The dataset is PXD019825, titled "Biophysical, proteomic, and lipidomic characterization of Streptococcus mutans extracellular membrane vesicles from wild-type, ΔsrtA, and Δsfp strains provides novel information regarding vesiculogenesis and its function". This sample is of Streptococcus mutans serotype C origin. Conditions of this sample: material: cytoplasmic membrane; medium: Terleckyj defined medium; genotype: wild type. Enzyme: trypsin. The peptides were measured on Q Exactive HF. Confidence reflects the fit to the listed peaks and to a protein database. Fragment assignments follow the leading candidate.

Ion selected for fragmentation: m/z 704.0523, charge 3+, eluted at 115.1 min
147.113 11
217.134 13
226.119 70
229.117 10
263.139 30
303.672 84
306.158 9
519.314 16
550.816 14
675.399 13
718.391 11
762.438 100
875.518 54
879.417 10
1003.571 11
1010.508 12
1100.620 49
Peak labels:
y1 147.113
internal PQ 226.119
y5 519.314
y11++ 550.816
y7 675.399
y8 762.438
y9 875.518
b8-H2O 879.417
y10 1003.571
b9 1010.508
y11 1100.620
Sequences that fit:
#1 VGLFTDTYLPQISGVATSIK 90%
Mods: none
Formula: C97H156N22O30
Theoretical neutral mass: 2109.1358 Da
Precursor error: -0.3 ppm
Bonds covered: 7 of 19
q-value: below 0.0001
Organism: Streptococcus mutans
Neutral mass: 2109.135 Da